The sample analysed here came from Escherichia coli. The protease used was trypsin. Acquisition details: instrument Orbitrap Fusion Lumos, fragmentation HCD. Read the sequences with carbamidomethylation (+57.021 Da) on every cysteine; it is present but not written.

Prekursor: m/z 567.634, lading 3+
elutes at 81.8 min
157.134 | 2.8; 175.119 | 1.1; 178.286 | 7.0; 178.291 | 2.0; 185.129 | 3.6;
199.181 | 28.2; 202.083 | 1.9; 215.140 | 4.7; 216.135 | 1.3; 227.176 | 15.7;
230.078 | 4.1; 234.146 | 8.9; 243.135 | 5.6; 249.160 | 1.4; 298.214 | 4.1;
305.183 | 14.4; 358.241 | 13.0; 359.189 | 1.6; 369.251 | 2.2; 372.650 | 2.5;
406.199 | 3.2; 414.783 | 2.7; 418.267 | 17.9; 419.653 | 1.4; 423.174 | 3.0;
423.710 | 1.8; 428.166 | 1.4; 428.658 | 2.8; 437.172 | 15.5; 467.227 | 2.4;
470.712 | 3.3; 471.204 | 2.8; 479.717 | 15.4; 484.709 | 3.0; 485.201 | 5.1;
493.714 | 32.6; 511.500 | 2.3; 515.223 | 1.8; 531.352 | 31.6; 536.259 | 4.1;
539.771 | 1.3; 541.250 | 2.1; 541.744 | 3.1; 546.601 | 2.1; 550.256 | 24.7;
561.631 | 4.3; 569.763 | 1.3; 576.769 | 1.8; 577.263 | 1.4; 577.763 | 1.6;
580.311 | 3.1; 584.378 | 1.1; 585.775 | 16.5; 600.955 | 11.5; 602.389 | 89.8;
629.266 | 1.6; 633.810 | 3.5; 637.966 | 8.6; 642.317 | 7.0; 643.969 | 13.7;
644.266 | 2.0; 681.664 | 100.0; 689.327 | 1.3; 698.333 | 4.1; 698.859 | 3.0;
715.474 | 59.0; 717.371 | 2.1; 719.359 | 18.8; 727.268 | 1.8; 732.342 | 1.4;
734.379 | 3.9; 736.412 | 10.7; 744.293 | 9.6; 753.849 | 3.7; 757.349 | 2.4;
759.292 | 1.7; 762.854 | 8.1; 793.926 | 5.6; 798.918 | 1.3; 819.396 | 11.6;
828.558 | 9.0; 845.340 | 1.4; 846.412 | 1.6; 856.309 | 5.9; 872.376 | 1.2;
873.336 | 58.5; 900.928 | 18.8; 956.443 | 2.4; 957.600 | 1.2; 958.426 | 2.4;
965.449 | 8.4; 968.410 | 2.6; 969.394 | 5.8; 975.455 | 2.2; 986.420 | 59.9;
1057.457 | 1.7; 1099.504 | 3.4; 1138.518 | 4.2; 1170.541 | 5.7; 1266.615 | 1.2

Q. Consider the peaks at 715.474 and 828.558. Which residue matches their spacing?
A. They sit 113.084 apart, and that matches leucine or isoleucine (L/I) (residue mass 113.084).

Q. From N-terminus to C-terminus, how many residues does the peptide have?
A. The peptide has 16 residues.

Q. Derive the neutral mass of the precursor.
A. 1699.880 Da; that is (m/z − 1.00728) times 3.

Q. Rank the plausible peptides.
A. NDGRDADELLAILASK
Confidence in the match: 99%
Alternative assignments: none

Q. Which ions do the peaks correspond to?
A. 234.146 is y2, 305.183 is y3, 418.267 is y4, 531.352 is y5, 602.389 is y6, 715.474 is y7, 358.241 is y7 2+, 828.558 is y8, 414.783 is y8 2+, 957.600 is y9, 736.412 is y14 2+, 793.926 is y15 2+, 230.078 is b2, 629.266 is b6, 744.293 is b7, 372.650 is b7 2+, 873.336 is b8, 437.172 is b8 2+, 986.420 is b9, 493.714 is b9 2+, 1099.504 is b10, 550.256 is b10 2+, 1170.541 is b11, 585.775 is b11 2+, 642.317 is b12 2+, 698.859 is b13 2+, 734.379 is b14 2+, 216.135 is y2-H2O, 584.378 is y6-H2O, 727.268 is b7-NH3, 856.309 is b8-NH3, 428.166 is b8-H2O 2+, 428.658 is b8-NH3 2+, 968.410 is b9-H2O, 969.394 is b9-NH3, 484.709 is b9-H2O 2+, 485.201 is b9-NH3 2+, 541.250 is b10-H2O 2+, 541.744 is b10-NH3 2+, 576.769 is b11-H2O 2+, 577.263 is b11-NH3 2+, 202.083 is a2, 845.340 is a8, 958.426 is a9, 561.631 is precursor-H2O 3+, 157.134 is int. LA-CO, 185.129 is int. LA, 215.140 is int. EL-CO, 243.135 is int. EL, 298.214 is int. LLA, 369.251 is int. AILA, 577.763 is b11-NH3 2+ isotope
Probably mixed in: LLLEYLEEKYEEHLYER (4+, m/z 568.04): 175.119 is y1, 227.176 is b2, 467.227 is y3, 580.311 is y4, 717.371 is y5, 846.412 is y6, 975.455 is y7, 1138.518 is y8, 1266.615 is y9